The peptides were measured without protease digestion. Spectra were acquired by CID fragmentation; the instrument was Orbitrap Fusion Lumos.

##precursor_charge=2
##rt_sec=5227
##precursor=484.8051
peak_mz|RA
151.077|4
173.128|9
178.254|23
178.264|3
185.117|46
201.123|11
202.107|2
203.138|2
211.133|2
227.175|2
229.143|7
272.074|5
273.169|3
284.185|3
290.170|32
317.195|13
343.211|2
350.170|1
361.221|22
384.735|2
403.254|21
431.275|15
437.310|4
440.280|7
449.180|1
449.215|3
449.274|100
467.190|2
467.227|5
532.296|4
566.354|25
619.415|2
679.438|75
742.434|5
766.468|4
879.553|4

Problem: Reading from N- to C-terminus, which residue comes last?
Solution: That is alanine (A).

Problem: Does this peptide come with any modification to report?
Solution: Negative.

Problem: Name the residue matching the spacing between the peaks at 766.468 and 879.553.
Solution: The two peaks differ by 113.085; this matches leucine or isoleucine (L/I), residue mass 113.084.

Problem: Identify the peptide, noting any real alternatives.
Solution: LLPLELSLA
Assignment confidence: 99%

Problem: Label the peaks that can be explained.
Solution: 203.14 -> y2 +LA; 290.17 -> y3 +S; 403.25 -> y4 +L; 532.30 -> y5 +E; 742.43 -> y7 +PL; 227.18 -> b2 +LL; 437.31 -> b4 +PL; 566.35 -> b5 +E; 679.44 -> b6 +L; 766.47 -> b7 +S; 879.55 -> b8 +L